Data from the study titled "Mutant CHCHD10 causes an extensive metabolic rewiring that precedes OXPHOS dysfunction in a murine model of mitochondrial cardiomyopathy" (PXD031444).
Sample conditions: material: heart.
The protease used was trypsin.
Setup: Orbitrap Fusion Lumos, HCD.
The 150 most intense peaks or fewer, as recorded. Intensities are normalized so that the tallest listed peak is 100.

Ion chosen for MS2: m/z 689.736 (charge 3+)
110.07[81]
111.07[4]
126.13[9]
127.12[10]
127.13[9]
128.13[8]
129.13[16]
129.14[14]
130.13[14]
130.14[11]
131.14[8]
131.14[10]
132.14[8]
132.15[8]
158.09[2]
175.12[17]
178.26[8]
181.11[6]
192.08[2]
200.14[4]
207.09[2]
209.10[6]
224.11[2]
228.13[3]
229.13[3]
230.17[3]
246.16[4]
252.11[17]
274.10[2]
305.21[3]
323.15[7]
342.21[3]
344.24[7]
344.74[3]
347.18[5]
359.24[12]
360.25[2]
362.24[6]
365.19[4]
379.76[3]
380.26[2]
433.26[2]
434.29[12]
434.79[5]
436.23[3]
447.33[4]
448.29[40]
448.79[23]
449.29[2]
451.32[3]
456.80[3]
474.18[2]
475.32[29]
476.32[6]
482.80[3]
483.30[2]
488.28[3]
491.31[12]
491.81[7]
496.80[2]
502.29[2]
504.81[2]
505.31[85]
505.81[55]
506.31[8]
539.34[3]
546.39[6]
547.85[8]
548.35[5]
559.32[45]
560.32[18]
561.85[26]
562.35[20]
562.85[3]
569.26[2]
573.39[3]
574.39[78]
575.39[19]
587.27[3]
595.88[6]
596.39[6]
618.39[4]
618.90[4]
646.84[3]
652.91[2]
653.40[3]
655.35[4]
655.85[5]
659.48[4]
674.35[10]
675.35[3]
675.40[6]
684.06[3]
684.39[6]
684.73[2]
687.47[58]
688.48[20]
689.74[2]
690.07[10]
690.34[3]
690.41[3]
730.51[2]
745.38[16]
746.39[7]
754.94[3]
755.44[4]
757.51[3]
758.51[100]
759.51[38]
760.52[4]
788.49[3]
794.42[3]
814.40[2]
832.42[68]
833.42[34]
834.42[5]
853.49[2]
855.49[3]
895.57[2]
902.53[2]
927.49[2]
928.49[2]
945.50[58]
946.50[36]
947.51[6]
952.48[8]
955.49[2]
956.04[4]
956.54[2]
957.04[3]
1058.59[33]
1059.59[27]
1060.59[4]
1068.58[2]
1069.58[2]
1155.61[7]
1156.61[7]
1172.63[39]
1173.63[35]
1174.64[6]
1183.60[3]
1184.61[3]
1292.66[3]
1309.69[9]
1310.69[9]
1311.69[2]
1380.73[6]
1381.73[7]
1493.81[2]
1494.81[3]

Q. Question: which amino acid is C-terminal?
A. It is arginine (R).

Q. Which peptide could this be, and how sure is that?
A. [+304.2071]-GLVIAHNLLSADAELAR (0.99)

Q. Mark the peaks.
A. 110.07: imm. H, 111.07: imm. H iso1, 126.13: tag reporter, 127.12: tag reporter, 127.13: tag reporter, 128.13: tag reporter, 129.13: tag reporter, 129.14: tag reporter, 130.13: tag reporter, 130.14: tag reporter, 131.14: tag reporter, 131.14: tag reporter, 132.14: tag reporter, 132.15: tag reporter, 158.09: y1-17, 175.12: y1, 181.11: internal AH-28, 200.14: internal NL-28, 209.10: internal AH, 224.11: internal HN-28, 228.13: internal NL, 229.13: y2-17, 246.16: y2, 252.11: internal HN, 274.10: internal SAD, 305.21: cleaved tag, 323.15: internal AHN, 342.21: y3-17, 359.24: y3, 360.25: y3 iso1, 362.24: b1, 365.19: internal HNL, 436.23: internal IAHN, 447.33: a2, 448.29: b6^2, 448.79: b6^2 iso1, 449.29: b6^2 iso2, 475.32: b2, 476.32: b2 iso1, 488.28: y4, 505.31: b7^2, 505.81: b7^2 iso1, 506.31: b7^2 iso2, 546.39: a3, 559.32: y5, 560.32: y5 iso1, 561.85: b8^2, 562.35: b8^2 iso1, 562.85: b8^2 iso2, 574.39: b3, 575.39: b3 iso1, 618.39: b9^2, 618.90: b9^2 iso1, 646.84: y12-17^2, 652.91: b10-18^2, 653.40: b10-17^2, 655.35: y12^2, 655.85: y12^2 iso1, 659.48: a4, 674.35: y6, 675.35: y6 iso1, 684.06: precursor-17^3, 687.47: b4, 688.48: b4 iso1, 689.74: precursor^3, 730.51: a5, 745.38: y7, 746.39: y7 iso1, 754.94: b12^2, 755.44: b12^2 iso1, 758.51: b5, 759.51: b5 iso1, 760.52: b5 iso2, 814.40: y8-18, 832.42: y8, 833.42: y8 iso1, 834.42: y8 iso2, 853.49: y16^2, 895.57: b6, 927.49: y9-18, 928.49: y9-18 iso1, 945.50: y9, 946.50: y9 iso1, 947.51: y9 iso2, 1058.59: y10, 1059.59: y10 iso1, 1060.59: y10 iso2, 1155.61: y11-17, 1156.61: y11-17 iso1, 1172.63: y11, 1173.63: y11 iso1, 1174.64: y11 iso2, 1292.66: y12-17, 1309.69: y12, 1310.69: y12 iso1, 1311.69: y12 iso2, 1380.73: y13, 1381.73: y13 iso1, 1493.81: y14, 1494.81: y14 iso1

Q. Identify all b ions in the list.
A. b1, b2, b3, b4, b5, b6, b7, b8, b9 and b12.

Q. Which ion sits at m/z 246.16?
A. That's y2 at m/z 246.16, in other words the last 2 residues (AR), charge 1+.

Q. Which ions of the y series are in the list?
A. y1, y2, y3, y4, y5, y6, y7, y8, y9, y10, y11, y12, y13, y14 and y16.